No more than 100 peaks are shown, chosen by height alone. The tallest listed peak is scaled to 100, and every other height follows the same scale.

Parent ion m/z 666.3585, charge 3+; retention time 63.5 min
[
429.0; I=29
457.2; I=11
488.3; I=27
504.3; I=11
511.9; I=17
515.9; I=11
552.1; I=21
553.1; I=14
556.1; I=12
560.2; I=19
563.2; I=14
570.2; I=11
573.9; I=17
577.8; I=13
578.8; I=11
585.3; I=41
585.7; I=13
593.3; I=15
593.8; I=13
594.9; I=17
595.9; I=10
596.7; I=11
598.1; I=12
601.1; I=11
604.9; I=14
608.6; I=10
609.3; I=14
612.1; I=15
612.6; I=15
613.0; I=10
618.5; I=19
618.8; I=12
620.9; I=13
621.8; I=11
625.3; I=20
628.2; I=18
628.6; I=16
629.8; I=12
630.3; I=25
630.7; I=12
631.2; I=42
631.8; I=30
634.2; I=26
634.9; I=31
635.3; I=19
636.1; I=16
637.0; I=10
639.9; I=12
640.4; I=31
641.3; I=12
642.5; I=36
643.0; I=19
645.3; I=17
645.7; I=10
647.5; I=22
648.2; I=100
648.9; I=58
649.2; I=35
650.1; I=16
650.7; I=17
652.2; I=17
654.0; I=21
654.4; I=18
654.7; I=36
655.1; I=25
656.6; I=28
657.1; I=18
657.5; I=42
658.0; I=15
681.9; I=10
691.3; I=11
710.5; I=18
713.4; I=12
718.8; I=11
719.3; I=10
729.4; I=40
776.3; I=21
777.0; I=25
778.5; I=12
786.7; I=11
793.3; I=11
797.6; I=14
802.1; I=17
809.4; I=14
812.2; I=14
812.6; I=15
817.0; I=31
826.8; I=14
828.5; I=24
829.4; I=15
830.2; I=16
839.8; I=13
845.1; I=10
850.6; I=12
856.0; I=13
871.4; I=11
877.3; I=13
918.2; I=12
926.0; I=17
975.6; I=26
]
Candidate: VKNC(+57.02)YFPLFVSPGVLEK
Confidence: 90%
Mods: carbamidomethylation on C4
Monoisotopic mass: 1996.0492 Da
Bond coverage: 6 of 16
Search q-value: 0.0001
Measured neutral mass: 1996.054 Da
Order not shown by the fragments: V1-L8, P12-G13, V14-E16
What each peak is:
mz,ion
488.3,y4
511.9,b8²⁺
585.3,b9²⁺
634.9,b10²⁺
642.5,y6
729.4,y7
828.5,y8 or y14²⁺
926.0,b16²⁺
975.6,y9

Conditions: The origin of the sample is Arabidopsis thaliana. Sample details: strain: Col-0; material: seedlings; time: 12 days growth; extract: Strep-Tactin affinity purification of TST-AGO1 complexes. Digested with trypsin. Precursors were fragmented using CID; instrument: Orbitrap Fusion. Low-resolution MS/MS; allow 0.5 m/z on fragment masses.